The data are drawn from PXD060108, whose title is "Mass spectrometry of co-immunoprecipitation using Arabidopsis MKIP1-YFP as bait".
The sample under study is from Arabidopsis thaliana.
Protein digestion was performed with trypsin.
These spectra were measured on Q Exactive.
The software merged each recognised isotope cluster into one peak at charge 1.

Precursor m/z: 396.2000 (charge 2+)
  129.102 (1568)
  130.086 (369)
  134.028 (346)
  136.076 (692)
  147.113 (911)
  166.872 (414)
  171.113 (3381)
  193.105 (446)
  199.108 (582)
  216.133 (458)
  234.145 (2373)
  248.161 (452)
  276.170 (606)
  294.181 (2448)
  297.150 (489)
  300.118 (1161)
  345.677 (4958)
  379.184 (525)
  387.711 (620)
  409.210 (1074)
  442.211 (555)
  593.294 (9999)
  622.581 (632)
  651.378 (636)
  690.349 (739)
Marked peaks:
* 147.113 = y1+ +K
* 294.181 = y2+ +F
* 409.210 = y3+ +D
* 593.294 = y5+ +PS
* 297.150 = y5++
* 690.349 = y6+ +P
* 345.677 = y6++
* 199.108 = b2+ +TP
* 129.102 = y1-H2O+
* 130.086 = y1-NH3+
* 276.170 = y2-H2O+
* 171.113 = a2+
* 300.118 = internal PSD
Leading candidate: TPPSDFK (very strong, 99%)
Modifications: none | Molecular formula: C36H54N8O12 | Calculated monoisotopic mass: 790.3861 Da | Explained intensity: 78% | Backbone bonds with an ion: 5 of 6 | Neutral mass: 790.385 Da | Order not fixed by the main ion series: P3-S4